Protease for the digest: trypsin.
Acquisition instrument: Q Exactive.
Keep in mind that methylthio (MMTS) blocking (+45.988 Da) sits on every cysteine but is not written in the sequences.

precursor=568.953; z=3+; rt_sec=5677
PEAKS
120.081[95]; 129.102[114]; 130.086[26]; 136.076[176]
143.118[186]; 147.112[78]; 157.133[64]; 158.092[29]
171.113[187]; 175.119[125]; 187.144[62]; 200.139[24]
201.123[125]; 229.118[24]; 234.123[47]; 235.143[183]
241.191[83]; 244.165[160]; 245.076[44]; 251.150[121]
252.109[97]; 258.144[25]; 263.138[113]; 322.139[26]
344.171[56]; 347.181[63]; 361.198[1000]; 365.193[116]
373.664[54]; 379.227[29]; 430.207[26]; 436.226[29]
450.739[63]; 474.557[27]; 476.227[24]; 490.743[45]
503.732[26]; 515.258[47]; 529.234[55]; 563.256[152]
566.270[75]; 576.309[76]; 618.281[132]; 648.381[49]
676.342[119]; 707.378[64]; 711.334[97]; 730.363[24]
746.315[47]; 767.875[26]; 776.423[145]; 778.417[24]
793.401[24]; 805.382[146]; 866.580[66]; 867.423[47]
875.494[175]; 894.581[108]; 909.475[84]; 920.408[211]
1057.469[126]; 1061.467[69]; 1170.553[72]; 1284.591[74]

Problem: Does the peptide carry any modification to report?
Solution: No, none.

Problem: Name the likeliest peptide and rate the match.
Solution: VALHNIHDEISDWR
Chance of being right: 99%

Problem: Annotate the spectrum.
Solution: 143.118: a2; 158.092: y1-NH3; 171.113: b2; 175.119: y1; 201.123: int IS; 245.076: int DE; 251.150: int LH; 252.109: int HN; 344.171: y2-NH3; 361.198: y2; 365.193: int LHN; 436.226: int ALHN; 450.739: b8^2; 474.557: y11^3; 476.227: y3; 515.258: b9^2; 529.234: y8^2; 563.256: y4; 648.381: b6; 676.342: y5; 711.334: y11^2; 767.875: y12^2; 805.382: y6; 920.408: y7; 1057.469: y8; 1170.553: y9; 1284.591: y10